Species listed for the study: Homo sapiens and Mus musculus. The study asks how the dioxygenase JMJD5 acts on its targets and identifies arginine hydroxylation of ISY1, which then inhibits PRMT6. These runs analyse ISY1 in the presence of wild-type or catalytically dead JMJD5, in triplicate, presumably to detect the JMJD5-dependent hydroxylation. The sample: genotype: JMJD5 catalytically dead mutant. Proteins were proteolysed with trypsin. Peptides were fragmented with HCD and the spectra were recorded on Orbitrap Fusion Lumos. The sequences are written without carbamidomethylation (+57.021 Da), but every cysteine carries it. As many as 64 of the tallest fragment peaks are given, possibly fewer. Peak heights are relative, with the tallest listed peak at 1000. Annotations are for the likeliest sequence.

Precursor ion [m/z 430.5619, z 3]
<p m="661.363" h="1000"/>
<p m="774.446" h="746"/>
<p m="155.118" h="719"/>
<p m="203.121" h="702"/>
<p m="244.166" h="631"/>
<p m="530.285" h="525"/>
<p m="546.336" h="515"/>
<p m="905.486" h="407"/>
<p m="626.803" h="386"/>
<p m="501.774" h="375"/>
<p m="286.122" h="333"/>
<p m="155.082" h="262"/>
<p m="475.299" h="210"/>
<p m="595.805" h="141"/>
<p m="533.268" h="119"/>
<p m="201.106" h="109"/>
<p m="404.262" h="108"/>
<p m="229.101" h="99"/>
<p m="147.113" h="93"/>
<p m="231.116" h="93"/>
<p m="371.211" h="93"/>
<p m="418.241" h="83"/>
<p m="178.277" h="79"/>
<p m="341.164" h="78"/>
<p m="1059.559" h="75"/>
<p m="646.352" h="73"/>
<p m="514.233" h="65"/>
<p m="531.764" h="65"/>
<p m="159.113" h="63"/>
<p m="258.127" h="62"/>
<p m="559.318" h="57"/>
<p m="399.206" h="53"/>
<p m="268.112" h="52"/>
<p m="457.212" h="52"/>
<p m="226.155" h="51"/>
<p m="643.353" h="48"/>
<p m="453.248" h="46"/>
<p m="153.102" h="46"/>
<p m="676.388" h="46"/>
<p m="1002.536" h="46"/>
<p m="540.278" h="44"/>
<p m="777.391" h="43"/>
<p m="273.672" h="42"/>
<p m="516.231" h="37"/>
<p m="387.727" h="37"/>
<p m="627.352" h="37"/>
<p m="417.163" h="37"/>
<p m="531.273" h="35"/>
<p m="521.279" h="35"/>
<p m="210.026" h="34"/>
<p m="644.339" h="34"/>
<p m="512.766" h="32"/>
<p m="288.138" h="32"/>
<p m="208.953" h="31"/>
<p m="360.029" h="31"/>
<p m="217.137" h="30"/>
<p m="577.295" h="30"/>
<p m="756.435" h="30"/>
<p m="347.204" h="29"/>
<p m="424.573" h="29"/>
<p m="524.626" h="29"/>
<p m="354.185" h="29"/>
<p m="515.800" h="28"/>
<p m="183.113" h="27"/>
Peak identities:
- y1, 147.113
- y3, 404.262
- y4, 475.299
- y5, 546.336
- y5++, 273.672
- y6, 661.363
- y7, 774.446
- y7++, 387.727
- y8, 905.486
- y8++, 453.248
- y9, 1002.536
- y9++, 501.774
- y10, 1059.559
- y10++, 530.285
- y11++, 595.805
- b2, 231.116
- b3, 288.138
- b5, 516.231
- y6-H2O, 643.353
- y6-NH3, 644.339
- y7-H2O, 756.435
- y10-H2O++, 521.279
- a2, 203.121
- internal GP, 155.082
- internal PM-CO, 201.106
- internal PM, 229.101
- internal MGP, 286.122
- internal GPML, 399.206
- internal MGPM, 417.163
- internal PMLD, 457.212
Possible sequences:
* VMGPMLDAATRK	secure, 99%
Modifications: none; Elemental formula: C54H96N16O16S2; Monoisotopic mass: 1288.6632 Da; Mass error: +0.5 ppm; Bond coverage: 10 of 11; Measured neutral mass: 1288.664 Da; Order not shown by the fragments: T10-R11